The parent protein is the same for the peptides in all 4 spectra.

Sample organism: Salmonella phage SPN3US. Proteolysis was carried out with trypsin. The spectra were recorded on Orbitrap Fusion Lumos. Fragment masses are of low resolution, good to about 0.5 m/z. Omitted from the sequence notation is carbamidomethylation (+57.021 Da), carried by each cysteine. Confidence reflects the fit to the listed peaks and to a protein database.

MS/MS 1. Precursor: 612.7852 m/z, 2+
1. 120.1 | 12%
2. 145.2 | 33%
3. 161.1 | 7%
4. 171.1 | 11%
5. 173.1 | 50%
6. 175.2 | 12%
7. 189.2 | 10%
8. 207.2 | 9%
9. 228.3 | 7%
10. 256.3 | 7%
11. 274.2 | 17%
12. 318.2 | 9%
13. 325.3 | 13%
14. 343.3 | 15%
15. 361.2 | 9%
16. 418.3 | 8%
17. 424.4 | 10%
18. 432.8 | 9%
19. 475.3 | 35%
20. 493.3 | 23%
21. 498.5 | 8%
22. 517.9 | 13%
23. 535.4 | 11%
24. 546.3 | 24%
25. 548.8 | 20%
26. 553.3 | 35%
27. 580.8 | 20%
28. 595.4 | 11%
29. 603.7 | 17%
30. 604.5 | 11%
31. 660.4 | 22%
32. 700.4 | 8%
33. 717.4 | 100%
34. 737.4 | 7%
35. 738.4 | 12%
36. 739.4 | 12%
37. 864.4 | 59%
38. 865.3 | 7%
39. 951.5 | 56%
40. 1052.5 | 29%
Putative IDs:
  TATSFGNAGNER | 0.99
Labelled peaks: 175.2 y1, 418.3 y3, 475.3 y4, 546.3 y5, 660.4 y6, 717.4 y7, 864.4 y8, 432.8 y8²⁺, 951.5 y9, 1052.5 y10, 173.1 b2, 274.2 b3, 361.2 b4, 700.4 y7-NH3, 517.9 y10-H2O²⁺, 553.3 y11-H2O²⁺, 256.3 b3-H2O, 343.3 b4-H2O, 145.2 a2, 603.7 p-H2O²⁺, 120.1 F immonium, 865.3 y8 isotope

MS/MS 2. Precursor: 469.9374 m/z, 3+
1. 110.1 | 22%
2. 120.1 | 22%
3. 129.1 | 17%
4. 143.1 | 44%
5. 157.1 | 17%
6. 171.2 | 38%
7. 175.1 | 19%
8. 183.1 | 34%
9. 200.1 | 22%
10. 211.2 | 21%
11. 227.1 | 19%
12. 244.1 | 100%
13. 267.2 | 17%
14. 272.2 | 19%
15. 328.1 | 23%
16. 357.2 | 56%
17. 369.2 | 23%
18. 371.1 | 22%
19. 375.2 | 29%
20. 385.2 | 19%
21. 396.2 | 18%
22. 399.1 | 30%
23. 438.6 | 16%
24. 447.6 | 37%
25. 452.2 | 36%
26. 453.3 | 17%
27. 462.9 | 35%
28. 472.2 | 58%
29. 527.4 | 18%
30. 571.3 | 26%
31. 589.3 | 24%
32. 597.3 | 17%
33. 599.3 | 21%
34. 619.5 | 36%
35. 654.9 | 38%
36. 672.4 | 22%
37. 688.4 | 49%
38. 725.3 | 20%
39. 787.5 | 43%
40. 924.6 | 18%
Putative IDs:
  VAAIEHVVVDSIR | 0.99
Labelled peaks: 175.1 y1, 375.2 y3, 589.3 y5, 688.4 y6, 787.5 y7, 924.6 y8, 462.9 y8²⁺, 527.4 y9²⁺, 619.5 y11²⁺, 654.9 y12²⁺, 171.2 b2, 157.1 y1-H2O, 357.2 y3-H2O, 472.2 y4-H2O, 571.3 y5-H2O, 143.1 a2, 110.1 H immonium

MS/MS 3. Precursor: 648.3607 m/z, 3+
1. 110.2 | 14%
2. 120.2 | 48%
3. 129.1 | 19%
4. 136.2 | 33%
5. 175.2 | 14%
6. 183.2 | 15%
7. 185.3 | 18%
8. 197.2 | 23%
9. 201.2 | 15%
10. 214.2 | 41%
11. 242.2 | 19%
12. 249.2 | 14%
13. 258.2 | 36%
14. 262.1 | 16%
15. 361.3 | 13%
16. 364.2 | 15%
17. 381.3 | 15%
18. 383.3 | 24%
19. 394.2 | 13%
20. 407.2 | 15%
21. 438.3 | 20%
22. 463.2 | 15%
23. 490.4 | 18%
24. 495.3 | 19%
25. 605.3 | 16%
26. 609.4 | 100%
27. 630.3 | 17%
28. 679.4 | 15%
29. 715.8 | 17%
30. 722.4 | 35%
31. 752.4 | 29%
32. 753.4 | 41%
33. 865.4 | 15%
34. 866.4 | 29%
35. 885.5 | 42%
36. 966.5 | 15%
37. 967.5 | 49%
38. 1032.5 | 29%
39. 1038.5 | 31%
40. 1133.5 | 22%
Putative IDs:
  QIISAPSLTFYLPEHVK | 0.99
Labelled peaks: 383.3 y3, 609.4 y5, 722.4 y6, 885.5 y7, 1032.5 y8, 1133.5 y9, 715.8 y12²⁺, 242.2 b2, 129.1 y1-H2O, 679.4 b7-H2O, 214.2 a2, 495.3 b5-H2O or y4-NH3, 110.2 H immonium, 120.2 F immonium, 136.2 Y immonium

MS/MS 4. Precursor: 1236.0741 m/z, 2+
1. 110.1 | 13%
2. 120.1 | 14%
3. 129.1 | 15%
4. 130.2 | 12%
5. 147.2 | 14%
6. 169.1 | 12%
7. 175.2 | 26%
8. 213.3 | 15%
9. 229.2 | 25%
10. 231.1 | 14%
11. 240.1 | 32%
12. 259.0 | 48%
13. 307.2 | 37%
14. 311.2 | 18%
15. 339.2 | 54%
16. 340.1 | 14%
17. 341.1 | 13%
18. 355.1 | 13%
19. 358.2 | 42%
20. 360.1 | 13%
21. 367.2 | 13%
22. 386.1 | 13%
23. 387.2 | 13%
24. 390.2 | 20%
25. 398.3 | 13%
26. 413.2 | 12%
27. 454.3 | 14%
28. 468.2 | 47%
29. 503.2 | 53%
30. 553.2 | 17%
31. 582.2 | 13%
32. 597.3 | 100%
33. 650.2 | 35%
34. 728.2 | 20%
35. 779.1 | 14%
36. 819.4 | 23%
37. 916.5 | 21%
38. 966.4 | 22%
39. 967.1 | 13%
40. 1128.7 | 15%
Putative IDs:
  [Gln->pyro-Glu]-QQVEEMFQPGGELVHEFPVCK | 0.99
Labelled peaks: 147.2 y1, 307.2 y2, 503.2 y4, 650.2 y5, 779.1 y6, 916.5 y7, 1128.7 y9, 240.1 b2, 339.2 b3, 468.2 b4, 597.3 b5, 728.2 b6, 129.1 y1-H2O, 311.2 a3, 110.1 H immonium, 120.1 F immonium

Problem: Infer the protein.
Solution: Uncharacterized protein (SPN3US_0018, G5DEB1).

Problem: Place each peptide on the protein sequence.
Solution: QQVEEMFQPGGELVHEFPVCK (47-67), QIISAPSLTFYLPEHVK (96-112), TATSFGNAGNER (189-200), VAAIEHVVVDSIR (562-574).

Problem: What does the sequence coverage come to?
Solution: The protein has 759 residues and they cover 63 of them (8%).